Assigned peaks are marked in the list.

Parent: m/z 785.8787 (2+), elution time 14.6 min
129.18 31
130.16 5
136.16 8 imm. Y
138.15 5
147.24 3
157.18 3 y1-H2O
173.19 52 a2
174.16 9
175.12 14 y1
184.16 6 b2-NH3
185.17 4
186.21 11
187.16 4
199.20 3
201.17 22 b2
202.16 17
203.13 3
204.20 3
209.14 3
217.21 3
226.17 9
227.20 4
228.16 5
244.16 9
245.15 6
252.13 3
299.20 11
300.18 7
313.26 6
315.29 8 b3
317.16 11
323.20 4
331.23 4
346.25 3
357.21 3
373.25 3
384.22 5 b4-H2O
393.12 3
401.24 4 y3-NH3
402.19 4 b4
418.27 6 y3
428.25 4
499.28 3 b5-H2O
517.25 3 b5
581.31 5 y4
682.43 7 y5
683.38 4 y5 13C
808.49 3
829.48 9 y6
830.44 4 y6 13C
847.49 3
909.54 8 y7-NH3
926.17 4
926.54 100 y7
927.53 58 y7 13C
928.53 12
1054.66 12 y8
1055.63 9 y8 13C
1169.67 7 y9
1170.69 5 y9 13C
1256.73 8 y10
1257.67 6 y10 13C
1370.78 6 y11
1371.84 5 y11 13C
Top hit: SLNSDKPFTYNER
Confidence: 99%
Could also be: none close
Modified residues: none
Elemental formula: C68H103N19O24
Mass error: +0.3 ppm
Explained intensity: 64%
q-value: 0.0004
Protein's organism: Apis mellifera
Stretches of unproven order: S1-L2, N11-E12

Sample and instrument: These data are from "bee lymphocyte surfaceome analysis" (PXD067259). The sample comes from Apis mellifera. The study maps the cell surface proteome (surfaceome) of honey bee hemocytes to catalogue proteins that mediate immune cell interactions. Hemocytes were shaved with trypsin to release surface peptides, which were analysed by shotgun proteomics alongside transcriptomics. The sample: material: hemocytes; extract: cell-surface tryptic shaving peptides. The digesting enzyme was trypsin. MS/MS on Orbitrap Exploris 240, fragmentation by HCD. Fragment tolerance: 0.5 m/z.